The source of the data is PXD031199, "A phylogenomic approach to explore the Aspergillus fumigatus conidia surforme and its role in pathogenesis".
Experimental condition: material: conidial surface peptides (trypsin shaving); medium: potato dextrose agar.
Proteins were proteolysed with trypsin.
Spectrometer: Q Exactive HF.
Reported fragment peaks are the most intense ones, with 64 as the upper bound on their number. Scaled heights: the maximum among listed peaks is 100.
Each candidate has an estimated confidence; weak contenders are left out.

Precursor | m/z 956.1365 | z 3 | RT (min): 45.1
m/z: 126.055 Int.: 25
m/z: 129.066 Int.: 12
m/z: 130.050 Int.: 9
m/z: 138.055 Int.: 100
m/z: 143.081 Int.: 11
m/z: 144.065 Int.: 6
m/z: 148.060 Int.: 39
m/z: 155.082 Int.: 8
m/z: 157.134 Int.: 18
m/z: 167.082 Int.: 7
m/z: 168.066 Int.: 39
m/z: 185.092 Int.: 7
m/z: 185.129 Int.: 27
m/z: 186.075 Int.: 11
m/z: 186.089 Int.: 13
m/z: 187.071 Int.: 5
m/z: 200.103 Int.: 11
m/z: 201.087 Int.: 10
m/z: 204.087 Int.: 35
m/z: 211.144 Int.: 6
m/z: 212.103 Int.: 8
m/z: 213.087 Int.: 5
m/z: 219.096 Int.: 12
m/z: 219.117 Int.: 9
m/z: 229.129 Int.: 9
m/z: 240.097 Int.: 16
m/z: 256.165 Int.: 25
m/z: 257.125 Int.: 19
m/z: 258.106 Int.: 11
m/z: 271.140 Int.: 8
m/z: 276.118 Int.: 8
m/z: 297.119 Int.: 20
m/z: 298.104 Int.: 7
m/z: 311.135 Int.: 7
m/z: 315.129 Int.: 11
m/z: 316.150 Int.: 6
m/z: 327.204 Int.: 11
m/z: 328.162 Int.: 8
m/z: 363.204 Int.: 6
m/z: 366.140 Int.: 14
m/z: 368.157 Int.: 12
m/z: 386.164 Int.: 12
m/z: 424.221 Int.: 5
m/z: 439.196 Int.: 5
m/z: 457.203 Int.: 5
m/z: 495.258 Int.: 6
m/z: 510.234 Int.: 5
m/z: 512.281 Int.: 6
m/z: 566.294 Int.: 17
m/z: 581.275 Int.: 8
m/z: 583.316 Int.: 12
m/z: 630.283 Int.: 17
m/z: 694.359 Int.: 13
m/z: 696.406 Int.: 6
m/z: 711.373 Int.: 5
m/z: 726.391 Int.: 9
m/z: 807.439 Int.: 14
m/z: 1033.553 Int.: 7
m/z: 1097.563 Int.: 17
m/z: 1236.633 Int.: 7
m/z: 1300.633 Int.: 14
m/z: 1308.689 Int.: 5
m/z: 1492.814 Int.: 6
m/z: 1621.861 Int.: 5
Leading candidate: ALAAQQLAEQQRIAEQQAAEGQEGAGAE [uncertain, 45%]; else ALAAQQLAEQQRLAEQQAAEGQEGAGAE [uncertain, 45%]
Ions assigned for the leading candidate:
| m/z | ion |
|---|---|
| 130.050 | y1-H2O |
| 148.060 | y1 |
| 157.134 | a2 |
| 185.129 | b2 |
| 186.089 | int(GAG) |
| 200.103 | int(AGA) |
| 201.087 | y2-H2O |
| 219.096 | y2 |
| 256.165 | b3 |
| 257.125 | int(GAGA) |
| 258.106 | y3-H2O |
| 271.140 | int(AAQ) |
| 276.118 | y3 |
| 297.119 | int(EGQ-H2O) |
| 315.129 | int(EGQ) |
| 327.204 | b4 |
| 328.162 | int(AQQ) |
| 386.164 | y5-H2O |
| 457.203 | int(AEQQ) |
| 566.294 | b6-NH3 |
| 583.316 | b6 |
| 696.406 | b7 |
| 1308.689 | b12 |
| 1492.814 | b14 |
| 1621.861 | b15 |